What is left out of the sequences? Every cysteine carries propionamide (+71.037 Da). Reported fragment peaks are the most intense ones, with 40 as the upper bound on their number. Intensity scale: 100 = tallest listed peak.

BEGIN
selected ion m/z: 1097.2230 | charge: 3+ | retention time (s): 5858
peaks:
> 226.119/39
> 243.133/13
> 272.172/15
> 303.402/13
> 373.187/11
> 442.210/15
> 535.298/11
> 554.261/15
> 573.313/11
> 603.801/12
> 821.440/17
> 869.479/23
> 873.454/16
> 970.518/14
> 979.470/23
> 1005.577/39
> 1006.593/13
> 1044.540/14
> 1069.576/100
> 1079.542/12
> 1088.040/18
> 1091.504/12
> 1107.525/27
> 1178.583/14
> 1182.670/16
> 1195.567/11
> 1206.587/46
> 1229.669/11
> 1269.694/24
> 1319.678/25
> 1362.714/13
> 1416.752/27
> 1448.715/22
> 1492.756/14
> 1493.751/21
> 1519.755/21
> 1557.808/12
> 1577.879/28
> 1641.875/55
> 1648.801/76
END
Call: VHQVANSQDQVLEAEPQFSLPVFAFIM(ox)TK
Confidence: 90%
Modified residues: oxidation on M27
Elemental formula: C149H229N37O45S
Share of listed intensity explained: 72%
Backbone bonds with an ion: 13 of 28
Protein: eEF1A lysine and N-terminal methyltransferase (METTL13, Q8N6R0)
Precursor neutral mass: 3288.647 Da
Stretches of unproven order: V1-A5, N6-D9, P16-Q17, P21-V22, F23-K29
Peak assignments: 873.45 = y7+, 1069.58 = y9+, 1182.67 = y10+, 1269.69 = y11+, 1416.75 = y12+, 1641.88 = y14+, 821.44 = y14++, 535.30 = b5+, 979.47 = b9+, 1107.53 = b10+, 554.26 = b10++, 1206.59 = b11+, 603.80 = b11++, 1319.68 = b12+, 1448.72 = b13+, 1519.76 = b14+, 1648.80 = b15+, 1005.58 = y9-CH4SO+, 1577.88 = y14-CH4SO+, 226.12 = internal PQ, 243.13 = internal LE, 373.19 = internal PQF

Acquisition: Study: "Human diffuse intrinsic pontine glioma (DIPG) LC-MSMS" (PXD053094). The sample originates from Homo sapiens. Conditions of this sample: material: anti-Flag immunoprecipitate from whole-cell lysate; extract: Flag affinity pull-down, SDS-PAGE gel bands. The proteins had been digested by trypsin. MS instrument: Q Exactive HF | fragmentation: HCD.